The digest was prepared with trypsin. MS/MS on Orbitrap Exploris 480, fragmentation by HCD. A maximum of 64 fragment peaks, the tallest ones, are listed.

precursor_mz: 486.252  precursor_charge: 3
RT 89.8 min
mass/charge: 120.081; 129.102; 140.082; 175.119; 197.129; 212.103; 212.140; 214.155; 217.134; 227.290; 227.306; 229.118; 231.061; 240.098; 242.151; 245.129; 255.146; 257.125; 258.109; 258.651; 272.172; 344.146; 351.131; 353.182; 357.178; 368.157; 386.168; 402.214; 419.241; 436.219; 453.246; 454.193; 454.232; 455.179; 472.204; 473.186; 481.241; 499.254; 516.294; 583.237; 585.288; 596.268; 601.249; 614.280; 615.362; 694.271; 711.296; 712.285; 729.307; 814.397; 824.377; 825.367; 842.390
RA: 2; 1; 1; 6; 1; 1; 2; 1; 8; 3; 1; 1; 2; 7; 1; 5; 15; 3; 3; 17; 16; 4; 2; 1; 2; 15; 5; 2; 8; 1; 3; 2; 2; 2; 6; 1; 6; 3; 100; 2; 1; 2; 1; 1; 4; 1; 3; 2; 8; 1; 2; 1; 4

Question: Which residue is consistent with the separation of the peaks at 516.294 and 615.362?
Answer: The gap is 99.068, which matches valine (V), residue mass 99.068.

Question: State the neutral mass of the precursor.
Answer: Subtract 1.00728 from the m/z and multiply the result by 3: 1455.734 Da.

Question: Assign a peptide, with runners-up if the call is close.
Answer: EQQIDDLVPFPR
Certainty: 99%
Competing matches: none

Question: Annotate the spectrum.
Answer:
175.119,y1
272.172,y2
419.241,y3
516.294,y4
258.651,y4++
615.362,y5
258.109,b2
386.168,b3
499.254,b4
614.280,b5
729.307,b6
842.390,b7
255.146,y2-NH3
402.214,y3-NH3
240.098,b2-H2O
368.157,b3-H2O
481.241,b4-H2O
596.268,b5-H2O
711.296,b6-H2O
712.285,b6-NH3
824.377,b7-H2O
825.367,b7-NH3
814.397,a7
197.129,internal VP
214.155,internal QI-CO
217.134,internal PF-CO
229.118,internal ID
231.061,internal DD
242.151,internal QI
245.129,internal PF
257.125,internal QQ
344.146,internal IDD
357.178,internal QID
472.204,internal QIDD
120.081,imm F

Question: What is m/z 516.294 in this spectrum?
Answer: m/z 516.294 = y4; the last 4 residues (PFPR), charge 1+.

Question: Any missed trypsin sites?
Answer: Missed sites: 0.

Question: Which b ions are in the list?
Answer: b2, b3, b4, b5, b6 and b7.

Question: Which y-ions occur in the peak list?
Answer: y1, y2, y3, y4 and y5.